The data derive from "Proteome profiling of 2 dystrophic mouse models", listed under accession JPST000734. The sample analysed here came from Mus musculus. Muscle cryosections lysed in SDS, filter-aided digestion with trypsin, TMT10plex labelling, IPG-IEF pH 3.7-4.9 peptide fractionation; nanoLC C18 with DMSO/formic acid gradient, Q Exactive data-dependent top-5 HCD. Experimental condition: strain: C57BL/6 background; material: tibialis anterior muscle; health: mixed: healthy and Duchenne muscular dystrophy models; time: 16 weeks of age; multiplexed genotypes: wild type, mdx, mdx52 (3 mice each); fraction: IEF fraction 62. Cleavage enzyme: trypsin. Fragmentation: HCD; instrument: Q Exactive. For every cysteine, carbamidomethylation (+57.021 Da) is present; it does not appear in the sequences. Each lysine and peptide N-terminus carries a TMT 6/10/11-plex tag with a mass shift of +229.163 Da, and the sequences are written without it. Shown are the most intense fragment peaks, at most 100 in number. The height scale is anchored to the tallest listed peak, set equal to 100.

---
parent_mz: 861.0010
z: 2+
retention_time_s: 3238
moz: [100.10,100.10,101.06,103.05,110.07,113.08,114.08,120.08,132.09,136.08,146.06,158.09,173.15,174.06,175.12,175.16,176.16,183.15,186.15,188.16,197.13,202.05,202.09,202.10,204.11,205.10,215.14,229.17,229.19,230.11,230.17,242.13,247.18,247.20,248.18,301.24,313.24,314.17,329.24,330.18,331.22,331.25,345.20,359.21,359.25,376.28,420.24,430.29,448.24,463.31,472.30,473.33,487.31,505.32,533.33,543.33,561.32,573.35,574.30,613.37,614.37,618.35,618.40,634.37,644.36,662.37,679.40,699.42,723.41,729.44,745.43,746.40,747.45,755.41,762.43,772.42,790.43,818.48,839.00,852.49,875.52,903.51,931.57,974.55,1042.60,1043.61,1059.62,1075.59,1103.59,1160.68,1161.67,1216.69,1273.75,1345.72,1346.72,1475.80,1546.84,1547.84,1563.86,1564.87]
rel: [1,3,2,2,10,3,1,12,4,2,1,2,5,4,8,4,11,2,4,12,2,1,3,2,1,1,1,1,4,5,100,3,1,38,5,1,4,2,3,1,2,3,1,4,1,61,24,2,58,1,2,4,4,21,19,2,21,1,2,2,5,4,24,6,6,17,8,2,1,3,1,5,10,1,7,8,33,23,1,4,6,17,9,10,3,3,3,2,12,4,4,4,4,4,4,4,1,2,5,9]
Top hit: W(+31.99)LTQIAELEK [0.90]
Modifications: dioxidation on W1; Theoretical neutral mass: 1719.9813 Da; Precursor error: +3.6 ppm; Intensity explained: 70%; Protein: Huntingtin-interacting protein 1 (Hip1, Q8VD75); Location: 558-567; Taxon: Mus musculus; Precursor neutral mass: 1719.987 Da; Stretches of unproven order: none
Annotation:
mz,ion
376.28,y1
505.32,y2
618.40,y3
747.45,y4
818.48,y5
931.57,y6
1059.62,y7
1160.68,y8
1273.75,y9
448.24,b1
561.32,b2
662.37,b3
790.43,b4
903.51,b5
974.55,b6
1103.59,b7
1216.69,b8
1345.72,b9
359.25,y1-NH3
487.31,y2-H2O
729.44,y4-H2O
1042.60,y7-NH3
644.36,b3-H2O
772.42,b4-H2O
420.24,a1
533.33,a2
634.37,a3
762.43,a4
875.52,a5
1075.59,a7
852.49,precursor-NH3²⁺
197.13,int LT-H2O
215.14,int LT
230.11,int TQ
314.17,int IAE
230.17,cleaved tag
1043.61,y7-NH3 isotope
1161.67,y8 isotope
1346.72,b9 isotope